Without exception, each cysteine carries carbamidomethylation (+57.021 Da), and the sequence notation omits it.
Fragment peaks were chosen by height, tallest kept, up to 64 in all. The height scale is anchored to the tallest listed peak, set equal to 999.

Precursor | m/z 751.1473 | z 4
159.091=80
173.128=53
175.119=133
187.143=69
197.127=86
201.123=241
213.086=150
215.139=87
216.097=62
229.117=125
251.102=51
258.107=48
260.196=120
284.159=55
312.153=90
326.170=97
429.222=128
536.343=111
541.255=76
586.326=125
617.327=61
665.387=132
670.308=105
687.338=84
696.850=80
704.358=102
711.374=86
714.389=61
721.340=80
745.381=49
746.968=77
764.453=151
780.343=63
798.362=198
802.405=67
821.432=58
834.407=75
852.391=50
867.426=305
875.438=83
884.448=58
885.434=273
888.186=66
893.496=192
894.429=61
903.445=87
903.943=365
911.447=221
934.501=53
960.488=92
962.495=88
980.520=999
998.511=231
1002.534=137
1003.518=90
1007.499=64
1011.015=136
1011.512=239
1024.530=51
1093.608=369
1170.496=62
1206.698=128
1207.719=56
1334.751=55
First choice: KYETLSYLPDLSQEQLLSEVEYLLK [99%]
Mods: none | Formula: C138H217N29O45 | Theoretical neutral mass: 3000.5583 Da | Precursor error: +0.6 ppm | Backbone bonds with an ion: 12 of 24 | Observed mass: 3000.560 Da | Order not shown by the fragments: K1-Y7, P9-E14, L24-K25
Peak labels: 980.520 y8; 1093.608 y9; 867.426 b7-H2O; 885.434 b7; 201.123 LS internal; 1011.512 b17++; 998.511 b8; 893.496 y7; 764.453 y6; 213.086 PD internal; 1002.534 y17++; 665.387 y5; 1206.698 y10; 229.117 DL internal; 260.196 y2; 536.343 y4; 704.358 b6-H2O; 326.170 LPD internal; 215.139 TL internal; 197.127 TL-H2O internal; 696.850 b12-H2O++; 834.407 b14++; 187.143 y3++; 216.097 SQ internal; 617.327 b5-H2O; 1334.751 y11; 173.128 LS-CO internal; 251.102 SY internal; 258.107 QE internal

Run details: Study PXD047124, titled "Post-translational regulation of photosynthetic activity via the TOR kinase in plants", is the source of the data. The sample derives from Nicotiana benthamiana. Experimental condition: material: leaf; treatment: vehicle (DMSO). Cleavage enzyme: trypsin. The spectra come from Q Exactive, and fragmentation was by HCD.